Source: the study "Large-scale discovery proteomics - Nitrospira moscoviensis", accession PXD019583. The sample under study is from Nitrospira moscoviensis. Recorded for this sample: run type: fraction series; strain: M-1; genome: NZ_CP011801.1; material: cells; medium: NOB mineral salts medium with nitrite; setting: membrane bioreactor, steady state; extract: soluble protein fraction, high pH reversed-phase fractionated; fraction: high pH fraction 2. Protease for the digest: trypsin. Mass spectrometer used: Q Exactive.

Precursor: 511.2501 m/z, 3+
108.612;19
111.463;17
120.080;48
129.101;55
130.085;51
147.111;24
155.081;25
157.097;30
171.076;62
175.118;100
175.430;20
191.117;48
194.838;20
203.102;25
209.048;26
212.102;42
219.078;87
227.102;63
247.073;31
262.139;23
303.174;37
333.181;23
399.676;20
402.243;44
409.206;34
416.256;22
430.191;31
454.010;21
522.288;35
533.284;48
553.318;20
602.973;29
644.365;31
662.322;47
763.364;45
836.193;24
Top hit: LSDNPEITEMVQR [very high]
Modifications: none | Monoisotopic mass: 1530.7348 Da | Precursor error: -4.1 ppm | Share of listed intensity explained: 23% | Protein: Putative Peptidase M48, Ste24p (NITMOv2_3322, A0A0K2GFH7) | Position in protein: 84-96 | Taxon: Nitrospira moscoviensis | Order not shown by the fragments: L1-N4, P5-T8
Peaks accounted for:
175.118 y1
303.174 y2
402.243 y3
533.284 y4
662.322 y5
430.191 b4